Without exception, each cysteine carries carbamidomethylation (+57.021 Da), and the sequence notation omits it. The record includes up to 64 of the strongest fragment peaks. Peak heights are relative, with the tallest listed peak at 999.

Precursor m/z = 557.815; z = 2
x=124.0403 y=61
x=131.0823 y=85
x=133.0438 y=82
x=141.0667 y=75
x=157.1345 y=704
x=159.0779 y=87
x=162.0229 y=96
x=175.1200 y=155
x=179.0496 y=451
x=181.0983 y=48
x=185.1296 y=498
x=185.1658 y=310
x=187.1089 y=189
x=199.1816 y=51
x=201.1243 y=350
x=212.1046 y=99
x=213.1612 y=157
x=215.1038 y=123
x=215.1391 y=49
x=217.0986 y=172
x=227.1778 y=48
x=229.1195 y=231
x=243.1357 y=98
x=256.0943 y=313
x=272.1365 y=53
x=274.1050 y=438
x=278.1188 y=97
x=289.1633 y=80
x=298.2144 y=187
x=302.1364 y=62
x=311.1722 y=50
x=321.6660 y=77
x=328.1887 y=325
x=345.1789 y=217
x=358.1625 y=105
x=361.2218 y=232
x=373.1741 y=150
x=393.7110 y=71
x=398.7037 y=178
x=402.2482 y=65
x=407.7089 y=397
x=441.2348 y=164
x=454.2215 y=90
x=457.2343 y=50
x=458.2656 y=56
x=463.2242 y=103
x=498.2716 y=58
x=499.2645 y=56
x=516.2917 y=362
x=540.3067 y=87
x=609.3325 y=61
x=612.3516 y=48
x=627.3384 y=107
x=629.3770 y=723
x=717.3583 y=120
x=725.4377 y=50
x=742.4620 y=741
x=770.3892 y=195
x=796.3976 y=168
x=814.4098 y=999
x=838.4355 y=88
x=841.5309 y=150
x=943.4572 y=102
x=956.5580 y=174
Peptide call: ASDVLLNLNR - near certain
PTMs: none | Elemental formula: C47H83N15O16 | Explained intensity: 37% | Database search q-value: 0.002 | Source protein: B-cell lymphoma 6 protein (BCL6, P41182) | Residues: 15-24
Identified fragments: y1 = 175.1200 | y2 = 289.1633 | y3 = 402.2482 | y4 = 516.2917 | y5 = 629.3770 | y6 = 742.4620 | y7 = 841.5309 | y8 = 956.5580 | b2 = 159.0779 | b3 = 274.1050 | b4 = 373.1741 | y2-NH3 = 272.1365 | y4-NH3 = 499.2645 | y5-NH3 = 612.3516 | y6-NH3 = 725.4377 | b2-H2O = 141.0667 | b3-H2O = 256.0943 | a2 = 131.0823 | a4 = 345.1789 | SDV internal = 302.1364 | DVL internal = 328.1887

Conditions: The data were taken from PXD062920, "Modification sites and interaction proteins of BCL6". Organism: Homo sapiens. The study maps post-translational modification sites of the transcriptional repressor BCL6 and identifies its interacting proteins. BCL6 immunocomplexes were separated by gel, and the BCL6 band was excised and analysed by mass spectrometry. BCL6 immunoprecipitation, gel band excision, in-gel trypsin digestion; LC-MS/MS on Orbitrap Fusion Lumos. Sample conditions: material: BCL6 immunocomplex gel band; extract: BCL6 immunoprecipitation, in-gel trypsin digest; treatment: bait: BCL6. The protease used was trypsin. The measurements used Orbitrap Fusion Lumos as the mass spectrometer and HCD for fragmentation.